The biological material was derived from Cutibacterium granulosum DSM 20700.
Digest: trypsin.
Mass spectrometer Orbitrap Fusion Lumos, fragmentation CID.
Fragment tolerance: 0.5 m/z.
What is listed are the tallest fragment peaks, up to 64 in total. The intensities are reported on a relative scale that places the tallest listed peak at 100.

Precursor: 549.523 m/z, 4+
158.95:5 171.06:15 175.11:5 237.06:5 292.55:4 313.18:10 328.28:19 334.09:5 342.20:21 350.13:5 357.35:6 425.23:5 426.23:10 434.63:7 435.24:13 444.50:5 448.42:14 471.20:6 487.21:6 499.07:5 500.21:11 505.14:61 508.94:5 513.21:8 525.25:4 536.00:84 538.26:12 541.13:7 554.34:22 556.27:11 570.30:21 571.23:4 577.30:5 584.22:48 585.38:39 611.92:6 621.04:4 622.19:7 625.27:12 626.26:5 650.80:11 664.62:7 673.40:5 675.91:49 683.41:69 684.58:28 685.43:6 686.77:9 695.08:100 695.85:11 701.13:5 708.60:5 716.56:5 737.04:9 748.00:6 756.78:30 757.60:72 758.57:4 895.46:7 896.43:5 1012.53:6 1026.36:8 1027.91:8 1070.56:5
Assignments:
695.08: y18^3
536.00: y9^2
683.41: b6
505.14: y13^3
675.91: y17^3
584.22: b5
756.78: y13^2
684.58: b6 13C
554.34: y4
342.20: b6^2
171.06: b2
448.42: b8^2
625.27: y5
538.26: y14^3
650.80: y11^2
556.27: a5
313.18: y5^2
1026.36: b9
895.46: b8
175.11: y1
896.43: b8 13C
334.09: b3
626.26: y5 13C
425.23: y3
158.95: immonium W
1070.56: y9
Candidate: LGYLHVPDMVSN(+0.98)GWAELHR, very likely, 85%
Modified residues: deamidation on N12
Formula: C99H147N27O28S
Calculated mass: 2194.0630 Da
Bond coverage: 12 of 18
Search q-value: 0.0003